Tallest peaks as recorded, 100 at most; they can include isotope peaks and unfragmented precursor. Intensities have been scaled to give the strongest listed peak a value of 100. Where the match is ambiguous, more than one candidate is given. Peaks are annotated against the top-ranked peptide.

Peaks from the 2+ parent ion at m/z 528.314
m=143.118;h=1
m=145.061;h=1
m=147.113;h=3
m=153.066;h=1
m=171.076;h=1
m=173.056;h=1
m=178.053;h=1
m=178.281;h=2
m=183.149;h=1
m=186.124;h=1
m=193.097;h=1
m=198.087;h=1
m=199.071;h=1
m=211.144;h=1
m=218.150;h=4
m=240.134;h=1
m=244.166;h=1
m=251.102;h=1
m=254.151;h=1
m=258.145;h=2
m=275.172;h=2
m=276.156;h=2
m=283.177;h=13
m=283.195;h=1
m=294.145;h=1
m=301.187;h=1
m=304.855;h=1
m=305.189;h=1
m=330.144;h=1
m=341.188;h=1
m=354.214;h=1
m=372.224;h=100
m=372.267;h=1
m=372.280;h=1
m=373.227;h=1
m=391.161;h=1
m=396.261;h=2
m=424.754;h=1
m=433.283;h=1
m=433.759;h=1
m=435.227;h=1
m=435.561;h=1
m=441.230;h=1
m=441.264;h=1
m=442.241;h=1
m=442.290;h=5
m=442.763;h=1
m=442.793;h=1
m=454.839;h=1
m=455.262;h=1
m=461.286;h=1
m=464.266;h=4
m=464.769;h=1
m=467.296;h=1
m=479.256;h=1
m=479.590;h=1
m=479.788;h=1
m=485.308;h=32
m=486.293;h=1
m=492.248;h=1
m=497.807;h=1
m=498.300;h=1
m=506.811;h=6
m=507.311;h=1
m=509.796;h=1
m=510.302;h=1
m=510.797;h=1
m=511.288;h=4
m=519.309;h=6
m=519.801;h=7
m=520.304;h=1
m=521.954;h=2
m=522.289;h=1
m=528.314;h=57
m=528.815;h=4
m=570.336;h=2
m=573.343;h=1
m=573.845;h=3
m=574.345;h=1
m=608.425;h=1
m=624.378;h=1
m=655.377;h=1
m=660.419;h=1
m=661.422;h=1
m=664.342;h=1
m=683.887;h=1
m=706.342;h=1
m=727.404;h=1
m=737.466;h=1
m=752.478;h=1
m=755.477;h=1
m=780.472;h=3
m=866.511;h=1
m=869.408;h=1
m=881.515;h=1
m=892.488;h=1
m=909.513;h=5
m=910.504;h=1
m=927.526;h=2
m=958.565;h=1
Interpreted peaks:
- 147.11: y1 +K
- 276.16: y2 +E
- 486.29: y4 +PL
- 442.29: y7²⁺ +LRK
- 173.06: b1 +(carb)-E
- 442.24: b3 +LR
- 570.34: b4 +K
- 780.47: b6 +PL
- 909.51: b7 +E
- 455.26: b7²⁺
- 752.48: y6-H2O
- 433.28: y7-H2O²⁺
- 892.49: b7-NH3
- 145.06: a1
- 258.15: a2
- 881.52: a7
- 519.31: parent-H2O²⁺
- 519.80: parent-NH3²⁺
- 528.31: parent²⁺
- 442.79: y7²⁺ 13C
- 520.30: parent-NH3²⁺ 13C
- 528.82: parent²⁺ 13C
Candidate sequences:
1. (carb)-ELRKPLEK [low]
Neutral mass: 1054.613 Da

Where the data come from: The study's record names Homo sapiens and Mus musculus. Experimental condition: genotype: JMJD5 catalytically dead mutant. Proteolytic enzyme: trypsin. The instrument was Orbitrap Fusion Lumos, and the fragmentation method was HCD.